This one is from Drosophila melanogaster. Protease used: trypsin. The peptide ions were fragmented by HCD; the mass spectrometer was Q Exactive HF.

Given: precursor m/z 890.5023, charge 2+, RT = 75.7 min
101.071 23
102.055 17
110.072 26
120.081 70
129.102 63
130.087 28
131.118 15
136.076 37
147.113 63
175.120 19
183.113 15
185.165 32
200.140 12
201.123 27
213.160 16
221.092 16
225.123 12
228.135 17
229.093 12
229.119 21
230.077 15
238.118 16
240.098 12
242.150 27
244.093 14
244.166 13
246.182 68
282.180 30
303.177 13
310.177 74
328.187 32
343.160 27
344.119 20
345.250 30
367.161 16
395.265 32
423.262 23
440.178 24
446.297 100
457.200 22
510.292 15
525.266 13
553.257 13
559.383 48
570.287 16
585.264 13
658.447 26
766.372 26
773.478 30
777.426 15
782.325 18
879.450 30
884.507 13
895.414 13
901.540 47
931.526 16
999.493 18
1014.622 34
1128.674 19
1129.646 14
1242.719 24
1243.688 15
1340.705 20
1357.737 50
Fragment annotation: immonium Q at 101.071, y1-H2O at 129.102, y1-NH3 at 130.087, y1 at 147.113, a2 at 183.113, VI-CO internal at 185.165, NL-CO internal at 200.140, TV internal at 201.123, VI internal at 213.160, NL internal at 228.135, NN internal at 229.093, ID internal at 229.119, DN internal at 230.077, LQ internal at 242.150, QD internal at 244.093, y2 at 246.182, a3 at 282.180, b3 at 310.177, VID internal at 328.187, IDN internal at 343.160, DNN internal at 344.119, y3 at 345.250, a4 at 395.265, b4 at 423.262, y4 at 446.297, y5 at 559.383, y6 at 658.447, b7 at 766.372, y7 at 773.478, b8 at 879.450, y8-NH3 at 884.507, y8 at 901.540, y9 at 1014.622, y10 at 1128.674, y11 at 1242.719, y12-NH3 at 1340.705, y12 at 1357.737
Possible identities:
#1 [Gln->pyro-Glu]-QVVIDNNLQDVITVVK 0.99
Molecular formula: C79H134N20O26; Stretches of unproven order: Q1-V3